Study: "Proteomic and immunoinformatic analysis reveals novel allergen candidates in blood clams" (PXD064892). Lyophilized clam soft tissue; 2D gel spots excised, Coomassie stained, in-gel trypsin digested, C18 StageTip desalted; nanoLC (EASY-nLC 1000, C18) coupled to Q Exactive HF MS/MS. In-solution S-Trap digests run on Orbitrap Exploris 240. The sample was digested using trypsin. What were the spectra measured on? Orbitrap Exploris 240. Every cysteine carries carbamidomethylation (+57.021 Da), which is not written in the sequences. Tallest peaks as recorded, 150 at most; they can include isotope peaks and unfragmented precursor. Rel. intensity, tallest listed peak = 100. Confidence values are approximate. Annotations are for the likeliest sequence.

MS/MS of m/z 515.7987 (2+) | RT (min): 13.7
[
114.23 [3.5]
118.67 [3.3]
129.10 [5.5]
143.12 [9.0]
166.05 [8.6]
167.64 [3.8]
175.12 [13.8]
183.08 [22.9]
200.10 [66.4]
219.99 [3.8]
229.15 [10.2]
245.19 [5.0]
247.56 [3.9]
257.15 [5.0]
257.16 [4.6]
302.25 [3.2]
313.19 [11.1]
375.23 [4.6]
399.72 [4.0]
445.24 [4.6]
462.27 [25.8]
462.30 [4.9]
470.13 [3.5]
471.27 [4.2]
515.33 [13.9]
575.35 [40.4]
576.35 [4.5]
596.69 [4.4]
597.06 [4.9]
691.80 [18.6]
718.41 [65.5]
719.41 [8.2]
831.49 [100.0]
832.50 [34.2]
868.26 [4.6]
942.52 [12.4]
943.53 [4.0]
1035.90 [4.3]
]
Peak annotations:
375.23,y3 +SVR(+14.02)
462.27,y4 +S
575.35,y5 +I
718.41,y6 +E(+14.02)
831.49,y7 +L
200.10,b2 +AQ
313.19,b3 +L
445.24,y4-NH3
942.52,y8-NH3
471.27,y8-H2O++
183.08,b2-NH3
229.15,LE(+14.02)-CO internal
257.15,LE(+14.02) internal
576.35,y5 isotope
719.41,y6 isotope
832.50,y7 isotope
943.53,y8-NH3 isotope
Possible identities:
1. AQLE(+14.02)ISSVR(+14.02) [90%]
Modifications: methylation on E4 and methylation on R9; Formula: C44H79N13O15; Theoretical neutral mass: 1029.5819 Da; Precursor error: +1.0 ppm; Matched intensity: 76%; Bonds covered: 5 of 8; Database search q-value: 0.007; Residues the ladder does not order: A1-Q2, S7-R9